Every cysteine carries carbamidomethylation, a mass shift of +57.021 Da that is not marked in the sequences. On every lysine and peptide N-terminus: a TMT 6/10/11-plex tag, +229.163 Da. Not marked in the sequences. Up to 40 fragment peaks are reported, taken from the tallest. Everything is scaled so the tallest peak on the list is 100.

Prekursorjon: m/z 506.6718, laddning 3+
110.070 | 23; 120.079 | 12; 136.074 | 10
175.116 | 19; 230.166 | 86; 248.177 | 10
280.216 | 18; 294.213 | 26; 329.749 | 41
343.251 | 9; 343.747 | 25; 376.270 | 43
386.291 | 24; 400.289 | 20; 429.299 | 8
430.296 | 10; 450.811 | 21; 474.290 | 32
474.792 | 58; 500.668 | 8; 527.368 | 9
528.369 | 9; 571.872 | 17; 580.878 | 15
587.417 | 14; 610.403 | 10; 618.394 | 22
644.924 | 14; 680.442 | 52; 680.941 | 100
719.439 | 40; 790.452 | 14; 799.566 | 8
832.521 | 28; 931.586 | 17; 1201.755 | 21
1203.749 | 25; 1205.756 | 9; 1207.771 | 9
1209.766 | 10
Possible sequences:
  KVLTLEK [99%]
PTMs: only the fixed ones
Formula: C62[13C]12H131N12[15N]3O17
Theoretical neutral mass: 1517.0161 Da
Share of listed intensity explained: 40%
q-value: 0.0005
Measured neutral mass: 1516.994 Da
Ions assigned: 230.166 = intact tag, 294.213 = b1^2, 343.747 = b2^2, 376.270 = y1, 400.289 = b3^2, 450.811 = b4^2, 500.668 = p-H2O^3, 571.872 = b6^2, 587.417 = b1, 618.394 = y3, 719.439 = y4, 799.566 = b3, 832.521 = y5, 931.586 = y6

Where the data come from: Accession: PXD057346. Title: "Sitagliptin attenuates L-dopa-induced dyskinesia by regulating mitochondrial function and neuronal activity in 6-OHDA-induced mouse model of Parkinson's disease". The sample was sourced from Mus musculus. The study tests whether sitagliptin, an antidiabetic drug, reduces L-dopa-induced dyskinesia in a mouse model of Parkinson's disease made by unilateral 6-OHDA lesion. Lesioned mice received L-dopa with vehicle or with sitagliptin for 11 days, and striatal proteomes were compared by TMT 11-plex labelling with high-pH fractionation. Sample conditions: run type: fraction series; material: striatum; mixed conditions: vehicle + L-dopa and sitagliptin + L-dopa; fraction: fraction 01. Protein cleavage by trypsin. MS instrument: Orbitrap Exploris 240 | fragmentation: HCD.